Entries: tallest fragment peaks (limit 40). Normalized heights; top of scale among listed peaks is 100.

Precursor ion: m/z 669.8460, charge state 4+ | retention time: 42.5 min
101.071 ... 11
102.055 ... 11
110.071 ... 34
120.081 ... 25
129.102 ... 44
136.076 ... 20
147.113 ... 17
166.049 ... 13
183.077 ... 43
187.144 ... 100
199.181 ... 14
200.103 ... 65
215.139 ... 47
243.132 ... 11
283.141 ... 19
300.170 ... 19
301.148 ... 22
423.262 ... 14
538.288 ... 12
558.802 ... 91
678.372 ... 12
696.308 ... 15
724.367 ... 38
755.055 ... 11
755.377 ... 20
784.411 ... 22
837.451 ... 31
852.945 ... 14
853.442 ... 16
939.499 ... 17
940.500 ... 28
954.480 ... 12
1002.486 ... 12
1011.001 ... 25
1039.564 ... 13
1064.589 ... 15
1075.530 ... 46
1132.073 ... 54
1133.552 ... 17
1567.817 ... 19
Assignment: AQTIIENCVHPDYKNILWDYLK
Confidence: confident
Monoisotopic mass: 2675.3418 Da
Precursor error: +4.9 ppm
Bonds covered: 14 of 21
Protein: Succinate CoA transferase (Amuc_0206, B2UMA1)
Protein positions: 440-461
Marked peaks: 101.071 imm(Q), 102.055 imm(E), 110.071 imm(H), 129.102 y1-H2O+, 136.076 imm(Y), 147.113 y1+, 183.077 b2-NH3+, 187.144 int TI-CO, 200.103 b2+, 215.139 int TI, 243.132 int IE, 283.141 b3-H2O+, 300.170 int LW, 301.148 b3+, 423.262 y3+, 538.288 y4+, 678.372 y10++, 724.367 y5+, 784.411 y12++, 837.451 y6+, 852.945 y13++, 853.442 y13++ isotope, 954.480 b9-H2O+, 1002.486 y16-NH3++, 1011.001 y16++, 1064.589 y8+, 1075.530 y17++, 1132.073 y18++, 1567.817 y12+

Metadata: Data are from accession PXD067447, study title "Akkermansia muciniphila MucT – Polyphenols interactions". Source species: Akkermansia muciniphila ATCC BAA-835. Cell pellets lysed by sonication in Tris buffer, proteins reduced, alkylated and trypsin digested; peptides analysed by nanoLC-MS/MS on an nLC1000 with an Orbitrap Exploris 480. Recorded for this sample: strain: MucT (ATCC BAA-835); material: cells; medium: basal medium; treatment: vehicle control; time: 21 h. Proteins were proteolysed with trypsin. Spectra were acquired by HCD fragmentation; the instrument was Orbitrap Exploris 480.